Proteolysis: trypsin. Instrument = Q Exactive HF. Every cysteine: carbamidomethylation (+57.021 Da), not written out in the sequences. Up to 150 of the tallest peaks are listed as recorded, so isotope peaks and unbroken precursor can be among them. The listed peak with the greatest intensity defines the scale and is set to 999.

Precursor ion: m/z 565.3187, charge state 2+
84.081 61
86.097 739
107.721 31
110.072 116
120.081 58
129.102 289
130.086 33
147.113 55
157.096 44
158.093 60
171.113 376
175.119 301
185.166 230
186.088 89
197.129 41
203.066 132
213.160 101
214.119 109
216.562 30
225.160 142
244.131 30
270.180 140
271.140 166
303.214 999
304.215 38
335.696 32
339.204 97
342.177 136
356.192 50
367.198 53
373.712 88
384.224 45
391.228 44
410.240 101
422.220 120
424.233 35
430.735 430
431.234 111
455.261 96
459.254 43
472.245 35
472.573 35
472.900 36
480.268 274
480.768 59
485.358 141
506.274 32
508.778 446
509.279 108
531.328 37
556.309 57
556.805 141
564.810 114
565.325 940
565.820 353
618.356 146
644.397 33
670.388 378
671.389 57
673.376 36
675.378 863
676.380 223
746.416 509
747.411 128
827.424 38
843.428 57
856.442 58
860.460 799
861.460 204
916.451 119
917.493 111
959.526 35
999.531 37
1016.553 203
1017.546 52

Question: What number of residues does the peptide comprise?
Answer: 11 residues.

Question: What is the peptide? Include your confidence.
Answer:
- IGVNAGSLDKR | 99%

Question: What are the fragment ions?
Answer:
175.119,y1
303.214,y2
531.328,y4
618.356,y5
675.378,y6
746.416,y7
373.712,y7 2+
860.460,y8
430.735,y8 2+
959.526,y9
480.268,y9 2+
1016.553,y10
508.778,y10 2+
171.113,b2
270.180,b3
384.224,b4
455.261,b5
827.424,b9
158.093,y1-NH3
843.428,y8-NH3
422.220,y8-NH3 2+
999.531,y10-NH3
367.198,b4-NH3
556.805,p-NH3 2+
129.102,int(GV-CO)
157.096,int(GV)
186.088,int(NA)
214.119,int(VN)
244.131,int(DK)
271.140,int(GVN)
342.177,int(GVNA)
84.081,immonium K-NH3
86.097,immonium L/I
304.215,y2 isotope
431.234,y8 2+ isotope
480.768,y9 2+ isotope
509.279,y10 2+ isotope
676.380,y6 isotope
861.460,y8 isotope

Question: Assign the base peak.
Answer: The peak at m/z 303.214 is the ion y2, which here means the last 2 residues (KR), charge 1+.

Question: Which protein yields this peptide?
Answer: 4-hydroxy-3-methylbut-2-en-1-yl diphosphate synthase (flavodoxin) (ispG, Q0RDR2), residues 144 to 154.